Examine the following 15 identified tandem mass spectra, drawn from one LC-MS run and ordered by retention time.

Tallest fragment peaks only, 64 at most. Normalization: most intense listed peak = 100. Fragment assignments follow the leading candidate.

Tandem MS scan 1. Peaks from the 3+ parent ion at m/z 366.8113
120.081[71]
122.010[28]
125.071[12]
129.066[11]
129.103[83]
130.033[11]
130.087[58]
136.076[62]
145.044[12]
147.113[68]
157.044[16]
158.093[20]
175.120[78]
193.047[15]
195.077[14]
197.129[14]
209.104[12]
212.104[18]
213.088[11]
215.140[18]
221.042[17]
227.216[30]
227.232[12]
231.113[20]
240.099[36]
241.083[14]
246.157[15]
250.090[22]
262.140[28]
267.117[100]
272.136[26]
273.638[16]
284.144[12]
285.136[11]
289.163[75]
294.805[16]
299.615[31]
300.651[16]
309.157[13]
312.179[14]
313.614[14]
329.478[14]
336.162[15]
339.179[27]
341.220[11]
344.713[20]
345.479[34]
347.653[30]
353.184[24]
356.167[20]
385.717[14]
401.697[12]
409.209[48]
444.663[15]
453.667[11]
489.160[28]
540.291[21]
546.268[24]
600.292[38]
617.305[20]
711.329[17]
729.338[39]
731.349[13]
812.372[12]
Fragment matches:
  147.113 y1 +K
  262.140 y2 +D
  409.209 y3 +F
  546.268 y4 +H
  273.638 y4++
  617.305 y5 +A
  309.157 y5++
  731.349 y6 +N
  401.697 y7++ +A
  129.103 y1-H2O
  130.087 y1-NH3
  489.160 b5-CH4SO
  345.479 parent-CH4SO+++
  120.081 immonium F
Suggested sequence: M[+15.9949]C[+45.9877]ANAHFDK
Certainty: 90%

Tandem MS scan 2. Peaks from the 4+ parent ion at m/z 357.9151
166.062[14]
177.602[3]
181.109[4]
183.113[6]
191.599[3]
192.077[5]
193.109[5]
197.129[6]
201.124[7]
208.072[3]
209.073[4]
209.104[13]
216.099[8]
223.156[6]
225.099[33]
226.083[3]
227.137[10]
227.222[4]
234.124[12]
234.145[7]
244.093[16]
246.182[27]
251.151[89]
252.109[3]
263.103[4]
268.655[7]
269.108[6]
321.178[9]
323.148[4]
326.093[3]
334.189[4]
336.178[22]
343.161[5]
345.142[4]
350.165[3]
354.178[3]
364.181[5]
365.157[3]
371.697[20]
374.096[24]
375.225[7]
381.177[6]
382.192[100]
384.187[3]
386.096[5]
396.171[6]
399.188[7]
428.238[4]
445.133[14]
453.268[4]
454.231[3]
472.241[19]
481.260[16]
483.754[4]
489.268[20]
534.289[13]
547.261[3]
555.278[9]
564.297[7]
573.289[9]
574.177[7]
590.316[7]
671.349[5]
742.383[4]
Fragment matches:
  234.145 y2 +SK
  321.178 y3 +S
  534.289 y5 +NV
  671.349 y6 +H
  336.178 y6++
  742.383 y7 +A
  371.697 y7++
  428.238 y8++ +I
  225.099 b2 +SH
  374.096 b3 +C[+45.9877]
  445.133 b4 +A
  574.177 b5 +E
  483.754 y9-H2O++
  323.148 internal-AHN
Suggested sequence: SHC[+45.9877]AEIAHNVSSK
Certainty: 90%
Probable co-eluting peptide: LHMVTNEVK [z=3] - y2 246.182, b2 251.151, y3 375.225, b3 382.192, b4 481.260, y4 489.268, y5 590.316

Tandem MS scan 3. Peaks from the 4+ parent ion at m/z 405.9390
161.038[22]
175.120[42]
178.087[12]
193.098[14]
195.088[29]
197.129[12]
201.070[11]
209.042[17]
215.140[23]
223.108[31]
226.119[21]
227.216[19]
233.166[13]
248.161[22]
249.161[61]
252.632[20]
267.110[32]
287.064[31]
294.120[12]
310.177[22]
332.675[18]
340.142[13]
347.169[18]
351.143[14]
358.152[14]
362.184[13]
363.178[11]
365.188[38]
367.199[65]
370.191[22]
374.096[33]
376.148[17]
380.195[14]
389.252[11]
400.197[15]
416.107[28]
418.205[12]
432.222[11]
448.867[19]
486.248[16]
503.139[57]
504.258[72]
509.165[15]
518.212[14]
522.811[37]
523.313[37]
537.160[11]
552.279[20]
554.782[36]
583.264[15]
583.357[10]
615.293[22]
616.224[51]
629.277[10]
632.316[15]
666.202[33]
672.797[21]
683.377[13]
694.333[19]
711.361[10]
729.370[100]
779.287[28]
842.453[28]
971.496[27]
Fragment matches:
  310.177 y2 +YK
  367.199 y3 +G
  504.258 y4 +H
  252.632 y4++
  632.316 y5 +Q
  729.370 y6 +P
  365.188 y6++
  842.453 y7 +L
  971.496 y8 +E
  486.248 y8++
  554.782 y9++ +H
  370.191 y9+++
  629.277 y10++ +C[+45.9877]
  672.797 y11++ +S
  448.867 y11+++
  779.287 b6
  615.293 y5-NH3
  249.161 a2
  358.152 internal-HGY
  362.184 internal-HEL-H2O
  363.178 internal-PQH
  374.096 internal-SC[+45.9877]H
  380.195 internal-HEL
  416.107 internal-C[+45.9877]HE
  503.139 internal-SC[+45.9877]HE
  537.160 internal-YSC[+45.9877]H
  583.264 internal-PQHGY
Suggested sequence: LYSC[+45.9877]HELPQHGYK
Certainty: 90%

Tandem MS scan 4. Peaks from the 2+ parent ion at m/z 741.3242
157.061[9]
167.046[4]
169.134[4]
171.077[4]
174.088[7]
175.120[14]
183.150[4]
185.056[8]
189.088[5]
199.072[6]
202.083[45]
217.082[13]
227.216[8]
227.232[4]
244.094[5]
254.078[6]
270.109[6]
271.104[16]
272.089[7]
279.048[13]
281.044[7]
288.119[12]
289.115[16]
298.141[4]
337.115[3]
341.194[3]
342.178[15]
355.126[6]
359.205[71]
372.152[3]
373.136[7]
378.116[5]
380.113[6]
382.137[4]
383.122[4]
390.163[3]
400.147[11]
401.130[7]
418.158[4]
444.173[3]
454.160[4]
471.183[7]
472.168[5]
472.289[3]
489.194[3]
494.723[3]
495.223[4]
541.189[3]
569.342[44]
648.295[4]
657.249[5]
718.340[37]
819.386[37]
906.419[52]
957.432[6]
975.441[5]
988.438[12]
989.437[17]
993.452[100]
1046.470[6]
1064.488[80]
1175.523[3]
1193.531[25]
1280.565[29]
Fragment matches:
  175.120 y1 +R
  359.205 y3 +PS
  472.289 y4 +I
  569.342 y5 +P
  718.340 y6 +C[+45.9877]
  819.386 y7 +T
  906.419 y8 +S
  993.452 y9 +S
  1064.488 y10 +A
  1193.531 y11 +E
  1280.565 y12 +S
  202.083 b2 +SN
  289.115 b3 +S
  418.158 b4 +E
  489.194 b5 +A
  341.194 y3-H2O
  342.178 y3-NH3
  975.441 y9-H2O
  1046.470 y10-H2O
  1175.523 y11-H2O
  185.056 b2-NH3
  271.104 b3-H2O
  272.089 b3-NH3
  400.147 b4-H2O
  401.130 b4-NH3
  471.183 b5-H2O
  472.168 b5-NH3
  174.088 a2
  390.163 a4
  171.077 internal-ST-H2O
  189.088 internal-ST
  199.072 internal-SE-H2O
  217.082 internal-SE
  270.109 internal-SEA-H2O
  288.119 internal-SEA
Suggested sequence: SNSEASSTC[+45.9877]PIPSR
Certainty: 90%

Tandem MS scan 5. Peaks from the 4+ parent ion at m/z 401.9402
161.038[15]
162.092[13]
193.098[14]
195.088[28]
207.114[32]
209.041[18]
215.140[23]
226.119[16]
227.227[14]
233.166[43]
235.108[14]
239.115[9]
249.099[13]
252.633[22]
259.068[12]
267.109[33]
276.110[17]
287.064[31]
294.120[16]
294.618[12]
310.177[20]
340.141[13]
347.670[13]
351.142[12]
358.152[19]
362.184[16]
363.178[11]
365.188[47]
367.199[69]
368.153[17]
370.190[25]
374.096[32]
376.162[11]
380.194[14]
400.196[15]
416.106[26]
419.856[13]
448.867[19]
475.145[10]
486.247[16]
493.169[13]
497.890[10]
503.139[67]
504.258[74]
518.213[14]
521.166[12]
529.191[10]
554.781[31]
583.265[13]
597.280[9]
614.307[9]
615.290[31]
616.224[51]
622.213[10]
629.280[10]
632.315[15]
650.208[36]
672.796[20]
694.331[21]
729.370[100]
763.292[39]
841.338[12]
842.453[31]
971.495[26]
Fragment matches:
  310.177 y2 +YK
  367.199 y3 +G
  504.258 y4 +H
  252.633 y4++
  632.315 y5 +Q
  729.370 y6 +P
  365.188 y6++
  842.453 y7 +L
  971.495 y8 +E
  486.247 y8++
  554.781 y9++ +H
  370.190 y9+++
  629.280 y10++ +C[+45.9877]
  419.856 y10+++
  672.796 y11++ +S
  448.867 y11+++
  497.890 y12+++ +F
  763.292 b6
  615.290 y5-NH3
  233.166 a2
  195.088 internal-HG
  207.114 internal-FS-CO
  226.119 internal-PQ
  235.108 internal-FS
  239.115 internal-HE-CO
  249.099 internal-HE-H2O
  259.068 internal-C[+45.9877]H-CO
  267.109 internal-HE
  287.064 internal-C[+45.9877]H
  358.152 internal-HGY
  362.184 internal-HEL-H2O
  363.178 internal-PQH
  374.096 internal-SC[+45.9877]H
  380.194 internal-HEL
  416.106 internal-C[+45.9877]HE
  503.139 internal-SC[+45.9877]HE
  521.166 internal-FSC[+45.9877]H
  529.191 internal-C[+45.9877]HEL
  583.265 internal-PQHGY
Suggested sequence: LFSC[+45.9877]HELPQHGYK
Certainty: 90%

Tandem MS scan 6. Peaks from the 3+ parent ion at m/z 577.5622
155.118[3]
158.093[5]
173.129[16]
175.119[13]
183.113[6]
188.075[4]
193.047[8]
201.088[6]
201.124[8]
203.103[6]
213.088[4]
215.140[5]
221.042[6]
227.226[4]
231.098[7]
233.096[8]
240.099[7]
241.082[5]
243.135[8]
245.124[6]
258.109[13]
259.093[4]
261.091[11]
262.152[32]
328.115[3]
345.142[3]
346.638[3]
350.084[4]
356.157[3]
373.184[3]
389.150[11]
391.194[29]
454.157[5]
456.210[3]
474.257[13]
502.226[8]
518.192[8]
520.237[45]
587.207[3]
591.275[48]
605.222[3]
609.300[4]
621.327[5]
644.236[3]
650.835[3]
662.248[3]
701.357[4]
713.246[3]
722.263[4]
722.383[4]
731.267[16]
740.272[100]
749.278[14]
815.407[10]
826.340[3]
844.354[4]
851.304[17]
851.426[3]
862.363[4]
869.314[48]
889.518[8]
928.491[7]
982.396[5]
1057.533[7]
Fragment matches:
  175.119 y1 +R
  262.152 y2 +S
  391.194 y3 +E
  520.237 y4 +E
  591.275 y5 +A
  740.272 y6 +C[+45.9877]
  869.314 y7 +E
  982.396 y8 +L
  261.091 b2 +ME
  389.150 b3 +Q
  518.192 b4 +E
  605.222 b5 +S
  662.248 b6 +G
  749.278 b7 +S
  862.363 b8 +L
  158.093 y1-NH3
  245.124 y2-NH3
  373.184 y3-H2O
  502.226 y4-H2O
  722.263 y6-H2O
  851.304 y7-H2O
  644.236 b6-H2O
  731.267 b7-H2O
  844.354 b8-H2O
  233.096 a2
  173.129 internal-SL-CO
  183.113 internal-SL-H2O
  193.047 internal-C[+45.9877]A-CO
  201.088 internal-AE
  201.124 internal-SL
  215.140 internal-LE-CO
  221.042 internal-C[+45.9877]A
  231.098 internal-EE-CO
  240.099 internal-EQ-H2O
  241.082 internal-EE-H2O
  243.135 internal-LE
  258.109 internal-EQ
  259.093 internal-EE
  345.142 internal-QES
  350.084 internal-EC[+45.9877]A
Suggested sequence: MEQESGSLEC[+45.9877]AEESR
Certainty: 90%

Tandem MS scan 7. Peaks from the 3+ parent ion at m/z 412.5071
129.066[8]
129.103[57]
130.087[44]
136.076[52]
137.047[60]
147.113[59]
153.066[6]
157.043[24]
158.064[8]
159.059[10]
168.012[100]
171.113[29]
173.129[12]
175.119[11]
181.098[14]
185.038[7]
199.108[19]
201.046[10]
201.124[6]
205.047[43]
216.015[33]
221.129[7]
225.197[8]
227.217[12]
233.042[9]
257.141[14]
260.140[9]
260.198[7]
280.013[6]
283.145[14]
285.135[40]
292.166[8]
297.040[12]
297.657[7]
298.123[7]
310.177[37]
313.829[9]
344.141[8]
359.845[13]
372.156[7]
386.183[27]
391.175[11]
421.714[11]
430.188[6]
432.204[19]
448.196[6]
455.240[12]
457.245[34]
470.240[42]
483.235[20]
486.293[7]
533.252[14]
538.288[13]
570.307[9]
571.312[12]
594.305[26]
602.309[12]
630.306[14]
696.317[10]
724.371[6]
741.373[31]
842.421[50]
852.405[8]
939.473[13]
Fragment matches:
  147.113 y1 +K
  310.177 y2 +Y
  457.245 y3 +F
  594.305 y4 +H
  297.657 y4++
  741.373 y5 +F
  842.421 y6 +T
  421.714 y6++
  939.473 y7 +P
  470.240 y7++
  313.829 y7+++
  297.040 b2 +C[+45.9877]M[+15.9949]
  129.103 y1-H2O
  130.087 y1-NH3
  292.166 y2-H2O
  233.042 b2-CH4SO
  391.175 parent-CH4SO+++
  386.183 internal-TFH
  432.204 internal-FHF
  448.196 internal-HFY
  483.235 internal-PTFH
  533.252 internal-TFHF
  630.306 internal-PTFHF
  136.076 immonium Y
Suggested sequence: C[+45.9877]M[+15.9949]PTFHFYK
Certainty: 90%

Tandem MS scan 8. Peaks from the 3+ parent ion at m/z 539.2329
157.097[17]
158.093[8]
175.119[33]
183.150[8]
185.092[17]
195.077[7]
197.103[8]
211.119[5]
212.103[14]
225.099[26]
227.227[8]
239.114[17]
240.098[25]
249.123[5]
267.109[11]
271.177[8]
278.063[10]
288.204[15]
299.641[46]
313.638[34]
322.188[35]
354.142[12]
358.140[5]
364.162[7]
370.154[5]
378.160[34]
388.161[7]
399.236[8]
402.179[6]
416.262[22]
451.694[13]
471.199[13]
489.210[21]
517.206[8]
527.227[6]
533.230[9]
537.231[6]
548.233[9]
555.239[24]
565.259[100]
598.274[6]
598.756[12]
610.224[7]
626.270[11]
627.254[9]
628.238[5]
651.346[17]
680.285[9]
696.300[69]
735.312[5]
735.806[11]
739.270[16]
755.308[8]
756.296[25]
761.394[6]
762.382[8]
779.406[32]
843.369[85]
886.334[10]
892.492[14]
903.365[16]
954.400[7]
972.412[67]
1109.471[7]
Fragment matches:
  175.119 y1 +R
  288.204 y2 +L
  416.262 y3 +Q
  565.259 y4 +C[+45.9877]
  696.300 y5 +M
  843.369 y6 +F
  972.412 y7 +E
  1109.471 y8 +H
  555.239 y8++
  598.756 y9++ +S
  680.285 y10++ +Y
  158.093 y1-NH3
  271.177 y2-NH3
  399.236 y3-NH3
  548.233 y4-NH3
  954.400 y7-H2O
  735.312 y11-H2O++
  735.806 y11-NH3++
  239.114 b2-H2O
  240.098 b2-NH3
  402.179 b3-H2O
  489.210 b4-H2O
  626.270 b5-H2O
  627.254 b5-NH3
  313.638 b5-H2O++
  755.308 b6-H2O
  756.296 b6-NH3
  378.160 b6-H2O++
  903.365 b7-NH3
  451.694 b7-H2O++
  533.230 parent-H2O+++
  197.103 internal-SH-CO
  225.099 internal-SH
  267.109 internal-HE
  278.063 internal-C[+45.9877]Q
  354.142 internal-SHE
  370.154 internal-YSH-H2O
  388.161 internal-YSH
  517.206 internal-YSHE
Suggested sequence: QQYSHEFMC[+45.9877]QLR
Certainty: 90%

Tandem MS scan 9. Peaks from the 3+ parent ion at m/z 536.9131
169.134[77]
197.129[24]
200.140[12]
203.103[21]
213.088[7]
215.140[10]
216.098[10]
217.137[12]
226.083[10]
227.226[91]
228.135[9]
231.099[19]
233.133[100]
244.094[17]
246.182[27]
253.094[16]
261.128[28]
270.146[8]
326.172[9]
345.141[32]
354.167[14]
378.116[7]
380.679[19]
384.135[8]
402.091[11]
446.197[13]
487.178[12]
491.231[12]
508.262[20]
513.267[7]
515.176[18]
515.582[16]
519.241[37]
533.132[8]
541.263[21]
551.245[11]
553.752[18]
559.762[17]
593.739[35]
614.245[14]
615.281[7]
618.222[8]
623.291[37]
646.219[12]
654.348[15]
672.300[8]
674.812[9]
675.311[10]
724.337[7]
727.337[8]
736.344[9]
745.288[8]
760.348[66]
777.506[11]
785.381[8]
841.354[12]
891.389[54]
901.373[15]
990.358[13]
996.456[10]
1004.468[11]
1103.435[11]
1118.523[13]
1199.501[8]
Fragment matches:
  246.182 y2 +VK
  508.262 y4 +C[+45.9877]I
  623.291 y5 +D
  760.348 y6 +H
  380.679 y6++
  891.389 y7 +M
  446.197 y7++
  1004.468 y8 +I
  1118.523 y9 +N
  559.762 y9++
  674.812 y11++ +TE
  261.128 b2 +M[+15.9949]L
  551.245 b9++
  491.231 y4-NH3
  615.281 y10-H2O++
  197.129 b2-CH4SO
  541.263 b5-CH4SO
  654.348 b6-CH4SO
  233.133 a2
  515.582 parent-CH4SO+++
  345.141 internal-TEN
  378.116 internal-DC[+45.9877]I
  384.135 internal-MHD
  402.091 internal-HDC[+45.9877]
  515.176 internal-HDC[+45.9877]I
  533.132 internal-MHDC[+45.9877]
  675.311 y11++ M+1
Suggested sequence: M[+15.9949]LTENIMHDC[+45.9877]IVK
Certainty: 90%

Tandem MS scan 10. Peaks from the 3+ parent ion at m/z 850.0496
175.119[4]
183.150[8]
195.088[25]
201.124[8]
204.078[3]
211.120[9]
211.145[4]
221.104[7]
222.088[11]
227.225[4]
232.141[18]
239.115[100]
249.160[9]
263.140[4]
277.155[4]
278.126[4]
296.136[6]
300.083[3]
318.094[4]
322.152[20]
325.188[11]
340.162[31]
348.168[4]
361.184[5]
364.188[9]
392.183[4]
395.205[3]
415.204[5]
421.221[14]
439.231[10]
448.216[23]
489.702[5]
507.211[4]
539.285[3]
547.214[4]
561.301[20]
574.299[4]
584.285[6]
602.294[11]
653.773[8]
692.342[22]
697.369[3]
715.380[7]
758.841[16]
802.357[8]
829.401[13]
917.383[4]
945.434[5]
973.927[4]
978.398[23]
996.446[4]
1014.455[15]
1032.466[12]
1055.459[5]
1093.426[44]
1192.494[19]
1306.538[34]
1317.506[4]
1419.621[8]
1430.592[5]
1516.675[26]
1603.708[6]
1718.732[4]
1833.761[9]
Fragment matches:
  175.119 y1 +R
  232.141 y2 +G
  361.184 y3 +E
  448.216 y4 +S
  561.301 y5 +I
  692.342 y6 +M
  829.401 y7 +H
  415.204 y7++
  978.398 y8 +C[+45.9877]
  489.702 y8++
  1093.426 y9 +D
  547.214 y9++
  1192.494 y10 +V
  1306.538 y11 +N
  653.773 y11++
  1419.621 y12 +I
  1516.675 y13 +P
  758.841 y13++
  1603.708 y14 +S
  802.357 y14++
  1718.732 y15 +D
  1833.761 y16 +D
  917.383 y16++
  973.927 y17++ +I
  1055.459 y18++ +Y
  239.115 b2 +TH
  340.162 b3 +T
  439.231 b4 +V
  602.294 b5 +Y
  715.380 b6 +I
  945.434 b8 +DD
  1032.466 b9 +S
  221.104 b2-H2O
  322.152 b3-H2O
  421.221 b4-H2O
  584.285 b5-H2O
  697.369 b6-H2O
  1014.455 b9-H2O
  211.120 a2
  574.299 a5
  183.150 internal-PI-CO
  201.124 internal-TV
  211.145 internal-PI
  249.160 internal-YI-CO
  263.140 internal-VY
  277.155 internal-YI
  300.083 internal-DDS-H2O
  318.094 internal-DDS
  325.188 internal-PIN
  364.188 internal-TVY
  392.183 internal-YID
  507.211 internal-YIDD
  539.285 internal-PINVD
Suggested sequence: THTVYIDDSPINVDC[+45.9877]HMISEGR
Certainty: 90%

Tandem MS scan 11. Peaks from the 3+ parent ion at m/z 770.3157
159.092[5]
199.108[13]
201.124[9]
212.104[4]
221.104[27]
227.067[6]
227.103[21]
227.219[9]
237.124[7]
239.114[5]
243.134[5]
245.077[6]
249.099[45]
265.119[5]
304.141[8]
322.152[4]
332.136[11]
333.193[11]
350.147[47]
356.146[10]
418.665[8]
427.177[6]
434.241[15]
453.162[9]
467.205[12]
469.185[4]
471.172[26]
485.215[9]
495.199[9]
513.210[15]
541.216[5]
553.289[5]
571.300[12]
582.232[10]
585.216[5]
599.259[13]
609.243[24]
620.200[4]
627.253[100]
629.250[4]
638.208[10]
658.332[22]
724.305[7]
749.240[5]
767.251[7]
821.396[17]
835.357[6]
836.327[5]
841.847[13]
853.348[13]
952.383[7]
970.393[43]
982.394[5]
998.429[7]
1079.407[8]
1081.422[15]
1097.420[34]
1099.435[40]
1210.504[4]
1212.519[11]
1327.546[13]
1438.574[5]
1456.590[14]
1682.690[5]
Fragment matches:
  333.193 y2 +WK
  434.241 y3 +T
  571.300 y4 +H
  658.332 y5 +S
  821.396 y6 +Y
  970.393 y7 +C[+45.9877]
  1099.435 y8 +E
  1212.519 y9 +L
  1327.546 y10 +D
  1456.590 y11 +E
  1682.690 y13 +PE
  841.847 y13++
  249.099 b2 +[-17.0265]-QH
  350.147 b3 +T
  513.210 b4 +Y
  627.253 b5 +N
  724.305 b6 +P
  853.348 b7 +E
  427.177 b7++
  982.394 b8 +E
  1097.420 b9 +D
  1210.504 b10 +L
  553.289 y4-H2O
  952.383 y7-H2O
  1081.422 y8-H2O
  541.216 y8-H2O++
  1438.574 y11-H2O
  332.136 b3-H2O
  495.199 b4-H2O
  609.243 b5-H2O
  836.327 b7-NH3
  418.665 b7-NH3++
  1079.407 b9-H2O
  221.104 a2
  322.152 a3
  485.215 a4
  599.259 a5
  199.108 internal-PE-CO
  212.104 internal-NP
  227.067 internal-ED-H2O
  227.103 internal-PE
  237.124 internal-TY-CO
  239.114 internal-HT
  243.134 internal-LE
  245.077 internal-ED
  265.119 internal-TY
  356.146 internal-PEE
  471.172 internal-PEED
  159.092 immonium W
Suggested sequence: [-17.0265]-QHTYNPEEDLEC[+45.9877]YSHTWK
Certainty: 90%

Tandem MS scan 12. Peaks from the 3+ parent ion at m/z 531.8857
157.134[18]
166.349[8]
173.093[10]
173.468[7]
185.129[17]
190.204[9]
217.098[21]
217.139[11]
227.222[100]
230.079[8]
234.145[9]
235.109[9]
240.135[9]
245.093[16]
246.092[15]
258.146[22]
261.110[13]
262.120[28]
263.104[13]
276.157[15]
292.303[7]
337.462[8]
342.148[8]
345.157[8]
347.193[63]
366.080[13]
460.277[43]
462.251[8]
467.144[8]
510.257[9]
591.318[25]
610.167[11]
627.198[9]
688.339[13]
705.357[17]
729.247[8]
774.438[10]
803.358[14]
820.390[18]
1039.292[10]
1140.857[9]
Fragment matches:
  276.157 y2 +EK
  347.193 y3 +A
  460.277 y4 +L
  591.318 y5 +M
  705.357 y6 +N
  820.390 y7 +D
  262.120 b2 +FN
  627.198 b5 +TC[+45.9877]D
  258.146 y2-H2O
  688.339 y6-NH3
  803.358 y7-NH3
  245.093 b2-NH3
  345.157 b3-H2O
  610.167 b5-NH3
  157.134 internal-LA-CO
  185.129 internal-LA
  230.079 internal-DN
  235.109 internal-DF-CO
  246.092 internal-NM
  263.104 internal-DF
  366.080 internal-TC[+45.9877]D
Suggested sequence: FNTC[+45.9877]DFDNMLAEK
Certainty: 90%

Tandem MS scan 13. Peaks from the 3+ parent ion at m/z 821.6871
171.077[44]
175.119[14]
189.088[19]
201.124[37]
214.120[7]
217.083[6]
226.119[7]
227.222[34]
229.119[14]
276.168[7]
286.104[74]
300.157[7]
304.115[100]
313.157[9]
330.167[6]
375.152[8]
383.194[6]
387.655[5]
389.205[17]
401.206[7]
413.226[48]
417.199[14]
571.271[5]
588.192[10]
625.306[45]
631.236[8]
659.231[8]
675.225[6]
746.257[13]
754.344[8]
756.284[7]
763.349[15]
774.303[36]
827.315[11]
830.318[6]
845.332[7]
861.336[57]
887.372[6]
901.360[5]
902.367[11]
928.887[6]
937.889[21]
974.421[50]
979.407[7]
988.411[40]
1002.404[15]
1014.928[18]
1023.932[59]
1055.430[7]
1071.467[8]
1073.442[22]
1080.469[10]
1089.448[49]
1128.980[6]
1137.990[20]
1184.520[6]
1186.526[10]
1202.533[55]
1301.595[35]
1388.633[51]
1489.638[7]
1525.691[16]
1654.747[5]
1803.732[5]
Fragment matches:
  175.119 y1 +R
  276.168 y2 +T
  413.226 y3 +H
  625.306 y5 +PD
  313.157 y5++
  774.303 y6 +C[+45.9877]
  387.655 y6++
  861.336 y7 +S
  974.421 y8 +L
  1089.448 y9 +D
  1202.533 y10 +L
  1301.595 y11 +V
  1388.633 y12 +S
  1525.691 y13 +H
  763.349 y13++
  1654.747 y14 +E
  1803.732 y15 +C[+45.9877]
  902.367 y15++
  937.889 y16++ +A
  988.411 y17++ +T
  1023.932 y18++ +A
  1080.469 y19++ +I
  1137.990 y20++ +D
  189.088 b2 +ST
  304.115 b3 +D
  417.199 b4 +I
  1489.638 b14
  1184.520 y10-H2O
  754.344 y13-H2O++
  928.887 y16-H2O++
  979.407 y17-H2O++
  1014.928 y18-H2O++
  1071.467 y19-H2O++
  1128.980 y20-H2O++
  171.077 b2-H2O
  286.104 b3-H2O
  571.271 b6-H2O
  389.205 a4
  201.124 internal-LS
  217.083 internal-TD
  229.119 internal-DI
  300.157 internal-DIA
  330.167 internal-TDI
  401.206 internal-TDIA
Suggested sequence: STDIATAC[+45.9877]EHSVLDLSC[+45.9877]PDHTR
Certainty: 90%

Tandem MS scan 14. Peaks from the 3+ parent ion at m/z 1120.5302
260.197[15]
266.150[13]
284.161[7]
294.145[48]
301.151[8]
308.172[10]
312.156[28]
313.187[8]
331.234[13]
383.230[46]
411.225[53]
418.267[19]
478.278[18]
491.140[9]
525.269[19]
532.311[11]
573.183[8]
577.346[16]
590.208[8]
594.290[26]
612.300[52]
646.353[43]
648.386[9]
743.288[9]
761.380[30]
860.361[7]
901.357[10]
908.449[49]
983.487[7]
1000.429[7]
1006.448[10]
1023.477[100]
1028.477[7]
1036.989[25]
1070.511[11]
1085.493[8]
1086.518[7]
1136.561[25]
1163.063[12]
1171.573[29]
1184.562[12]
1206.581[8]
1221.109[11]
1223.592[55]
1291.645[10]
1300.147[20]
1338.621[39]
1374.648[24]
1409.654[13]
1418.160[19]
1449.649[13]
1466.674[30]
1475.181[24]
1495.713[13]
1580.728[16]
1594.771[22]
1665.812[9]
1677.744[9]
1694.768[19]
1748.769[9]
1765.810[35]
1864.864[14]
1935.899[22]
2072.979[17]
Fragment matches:
  260.197 y2 +LK
  331.234 y3 +A
  418.267 y4 +S
  532.311 y5 +N
  646.353 y6 +N
  761.380 y7 +D
  908.449 y8 +F
  1023.477 y9 +D
  1136.561 y10 +I
  1223.592 y11 +S
  1338.621 y12 +D
  1466.674 y13 +Q
  1580.728 y14 +N
  1694.768 y15 +N
  1765.810 y16 +A
  1864.864 y17 +V
  1935.899 y18 +A
  2072.979 y19 +H
  1036.989 y19++
  1086.518 y20++ +V
  1171.573 y22++ +GL
  1221.109 y23++ +V
  1300.147 y25++ +GT
  1374.648 y26++ +C[+45.9877]
  1418.160 y27++ +S
  1475.181 y28++ +N
  312.156 b3 +[-17.0265]-QTV
  411.225 b4 +V
  525.269 b5 +N
  612.300 b6 +S
  1495.713 b15
  1594.771 b16 +V
  1665.812 b17 +A
  1006.448 y9-NH3
  1449.649 y13-NH3
  1677.744 y15-NH3
  1748.769 y16-NH3
  1028.477 y19-NH3++
  1163.063 y22-NH3++
  1409.654 y27-NH3++
  294.145 b3-H2O
  594.290 b6-H2O
  743.288 b7-H2O
  901.357 b9-H2O
  1000.429 b10-H2O
  284.161 a3
  383.230 a4
  301.151 internal-VNS
  308.172 internal-VHA
  313.187 internal-VVN
Suggested sequence: [-17.0265]-QTVVNSC[+45.9877]GTVGLVHAVANNQDSIDFDNNSALK
Certainty: 90%

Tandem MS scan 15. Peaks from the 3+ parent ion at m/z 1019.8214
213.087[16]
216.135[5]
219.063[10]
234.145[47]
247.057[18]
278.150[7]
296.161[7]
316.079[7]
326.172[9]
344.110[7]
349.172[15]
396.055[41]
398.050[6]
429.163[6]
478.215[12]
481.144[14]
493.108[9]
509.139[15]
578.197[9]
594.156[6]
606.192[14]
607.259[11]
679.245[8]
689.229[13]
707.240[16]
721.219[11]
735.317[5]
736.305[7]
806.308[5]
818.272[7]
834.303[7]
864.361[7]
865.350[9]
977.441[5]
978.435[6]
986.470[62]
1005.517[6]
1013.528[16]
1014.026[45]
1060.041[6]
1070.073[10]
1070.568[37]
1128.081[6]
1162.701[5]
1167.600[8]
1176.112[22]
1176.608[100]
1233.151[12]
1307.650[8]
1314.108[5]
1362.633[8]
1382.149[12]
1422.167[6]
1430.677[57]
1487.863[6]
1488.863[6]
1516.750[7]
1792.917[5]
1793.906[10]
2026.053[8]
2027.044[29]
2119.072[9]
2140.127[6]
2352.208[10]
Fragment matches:
  234.145 y2 +SK
  349.172 y3 +D
  478.215 y4 +E
  607.259 y5 +E
  735.317 y6 +Q
  864.361 y7 +E
  977.441 y8 +I
  2026.053 y18
  1013.528 y18++
  1070.073 y19++ +I
  1176.112 y21++ +PD
  296.161 b3 +TPP
  594.156 b5 +C[+45.9877]C[+45.9877]
  707.240 b6 +L
  216.135 y2-H2O
  1167.600 y21-NH3++
  278.150 b3-H2O
  689.229 b6-H2O
  679.245 a6
  326.172 internal-LPD
  344.110 internal-PPC[+45.9877]
  396.055 internal-PC[+45.9877]C[+45.9877]
  493.108 internal-PPC[+45.9877]C[+45.9877]
  509.139 internal-PC[+45.9877]C[+45.9877]L
  606.192 internal-PPC[+45.9877]C[+45.9877]L
  721.219 internal-PC[+45.9877]C[+45.9877]LPD
Suggested sequence: TPPC[+45.9877]C[+45.9877]LPDIPGVTRPSLQIIEQEEDSK
Certainty: 90%

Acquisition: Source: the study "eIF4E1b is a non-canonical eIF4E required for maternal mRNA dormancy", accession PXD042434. Organism(s): Danio rerio. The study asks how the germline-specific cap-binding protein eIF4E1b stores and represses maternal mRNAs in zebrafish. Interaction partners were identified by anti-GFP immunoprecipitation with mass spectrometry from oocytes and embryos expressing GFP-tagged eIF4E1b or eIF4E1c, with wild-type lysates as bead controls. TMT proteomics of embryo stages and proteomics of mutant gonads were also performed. The protease here was trypsin. Which fragmentation method? HCD.